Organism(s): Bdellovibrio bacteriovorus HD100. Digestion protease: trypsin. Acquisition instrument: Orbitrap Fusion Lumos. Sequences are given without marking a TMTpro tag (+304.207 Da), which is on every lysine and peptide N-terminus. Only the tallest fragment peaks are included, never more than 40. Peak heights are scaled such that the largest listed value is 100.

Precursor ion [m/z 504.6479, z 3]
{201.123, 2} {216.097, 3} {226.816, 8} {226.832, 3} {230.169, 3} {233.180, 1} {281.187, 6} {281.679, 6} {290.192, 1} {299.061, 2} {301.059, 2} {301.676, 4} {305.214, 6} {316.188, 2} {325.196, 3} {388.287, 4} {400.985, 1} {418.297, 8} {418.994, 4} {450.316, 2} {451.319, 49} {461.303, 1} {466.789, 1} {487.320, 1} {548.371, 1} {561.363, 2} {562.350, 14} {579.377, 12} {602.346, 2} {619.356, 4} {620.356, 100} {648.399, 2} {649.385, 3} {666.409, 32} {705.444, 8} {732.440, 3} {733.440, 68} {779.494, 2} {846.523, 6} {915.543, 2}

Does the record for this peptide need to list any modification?
No, none.

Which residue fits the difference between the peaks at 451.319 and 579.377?
It works out to 128.058, which fits glutamine (Q) (residue mass 128.059).

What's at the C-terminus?
K (lysine).

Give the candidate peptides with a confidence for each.
LSDLLSQK [near certain]

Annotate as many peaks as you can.
451.319: y1, 579.377: y2, 290.192: y2++, 666.409: y3, 779.494: y4, 418.297: b1, 620.356: b3, 733.440: b4, 846.523: b5, 561.363: y2-H2O, 562.350: y2-NH3, 281.679: y2-NH3++, 648.399: y3-H2O, 649.385: y3-NH3, 325.196: y3-NH3++, 487.320: b2-H2O, 602.346: b3-H2O, 915.543: b6-H2O, 705.444: a4, 201.123: internal LS, 216.097: internal SQ, 305.214: tag ion

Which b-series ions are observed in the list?
b1, b3, b4 and b5.

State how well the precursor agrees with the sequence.
Compared with the calculated m/z (504.6478), the error amounts to +0.2 ppm.

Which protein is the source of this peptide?
Uncharacterized protein (Bd3832, Q6MGT9), residues 134 to 141.

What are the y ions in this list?
y1, y2, y3 and y4.